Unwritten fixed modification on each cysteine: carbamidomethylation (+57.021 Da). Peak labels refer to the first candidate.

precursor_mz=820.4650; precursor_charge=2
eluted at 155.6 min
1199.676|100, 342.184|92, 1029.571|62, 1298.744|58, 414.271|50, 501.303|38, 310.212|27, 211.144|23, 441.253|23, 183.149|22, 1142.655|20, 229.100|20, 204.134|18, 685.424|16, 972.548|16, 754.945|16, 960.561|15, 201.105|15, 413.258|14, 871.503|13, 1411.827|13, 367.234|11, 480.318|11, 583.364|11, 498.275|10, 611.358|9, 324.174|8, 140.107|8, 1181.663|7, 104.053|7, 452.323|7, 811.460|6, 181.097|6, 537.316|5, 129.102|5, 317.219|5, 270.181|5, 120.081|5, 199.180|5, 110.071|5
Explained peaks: 104.05 Imm-M | 129.10 y(1)-H2O | 183.15 int. PI-CO | 201.11 a(2) | 204.13 y(2) | 211.14 int. PI | 229.10 b(2) | 270.18 int. IVG | 310.21 int. PIV | 317.22 y(3) | 324.17 b(3)-H2O | 342.18 b(3) | 367.23 int. PIVG | 413.26 a(4) | 414.27 y(4) | 441.25 b(4) | 480.32 int. PIVGL | 498.28 b(5) | 501.30 y(5) | 583.36 a(6) | 611.36 b(6) | 685.42 y(6) | 754.95 y(14)++ | 811.46 p-H2O++ | 871.50 y(7) | 972.55 y(8) | 1029.57 y(9) | 1142.66 y(10) | 1181.66 y(11)-H2O | 1199.68 y(11) | 1298.74 y(12) | 1411.83 y(13)
Putative peptide: MPIVGLGTWK(prop)SPLGK
P(correct): 0.90
Mods: propionylation on K10 | Error: -0.8 ppm | Backbone bonds with an ion: 13 of 14 | Protein match: Aldo-keto reductase family 1 member B10 (AKR1B10, O60218) | Measured neutral mass: 1638.915 Da | Order not shown by the fragments: G14-K15

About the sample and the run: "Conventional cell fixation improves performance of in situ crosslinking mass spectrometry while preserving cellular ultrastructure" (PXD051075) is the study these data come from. Species listed for the study: Escherichia coli and Homo sapiens. Sample conditions: strain: A549; material: cells; treatment: 4% formaldehyde fixation; dose: 1 mM labeling reagent; time: 30 min labeling; medium: Ham's F-12K with 10% FBS. The enzyme used for digestion was trypsin. Measured on Orbitrap Eclipse (HCD).